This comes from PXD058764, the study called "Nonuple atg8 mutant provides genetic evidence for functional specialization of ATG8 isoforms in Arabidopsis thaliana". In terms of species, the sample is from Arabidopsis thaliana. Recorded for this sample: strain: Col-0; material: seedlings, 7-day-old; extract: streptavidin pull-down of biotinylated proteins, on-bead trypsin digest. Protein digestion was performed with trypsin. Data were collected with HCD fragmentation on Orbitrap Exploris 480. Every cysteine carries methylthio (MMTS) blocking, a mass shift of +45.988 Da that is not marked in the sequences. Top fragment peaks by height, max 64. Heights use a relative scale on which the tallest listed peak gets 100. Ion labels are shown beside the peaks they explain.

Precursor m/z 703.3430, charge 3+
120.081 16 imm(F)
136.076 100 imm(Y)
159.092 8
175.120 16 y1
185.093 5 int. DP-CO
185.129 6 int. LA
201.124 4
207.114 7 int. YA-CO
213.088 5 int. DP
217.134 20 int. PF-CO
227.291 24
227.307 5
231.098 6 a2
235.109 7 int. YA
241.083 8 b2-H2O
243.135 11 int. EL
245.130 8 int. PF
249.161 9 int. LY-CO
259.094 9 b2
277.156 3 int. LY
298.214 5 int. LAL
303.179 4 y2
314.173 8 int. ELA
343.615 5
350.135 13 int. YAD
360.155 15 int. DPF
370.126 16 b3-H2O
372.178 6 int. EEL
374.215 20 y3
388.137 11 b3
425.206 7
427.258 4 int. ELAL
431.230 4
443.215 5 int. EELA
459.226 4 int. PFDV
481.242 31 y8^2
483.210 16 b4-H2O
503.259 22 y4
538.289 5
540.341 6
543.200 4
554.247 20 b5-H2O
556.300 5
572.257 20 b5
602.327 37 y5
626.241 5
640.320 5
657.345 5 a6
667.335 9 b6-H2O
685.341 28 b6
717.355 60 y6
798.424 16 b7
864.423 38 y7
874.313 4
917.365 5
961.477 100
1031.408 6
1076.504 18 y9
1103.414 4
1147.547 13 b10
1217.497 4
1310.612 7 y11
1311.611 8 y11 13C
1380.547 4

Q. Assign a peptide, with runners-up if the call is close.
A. EEELALLYADPFDVEAQR
Conf.: 0.99

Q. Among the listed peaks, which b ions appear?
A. b2, b3, b5, b6, b7 and b10.

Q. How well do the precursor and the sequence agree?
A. -1.8 ppm, based on a calculated m/z of 703.3443.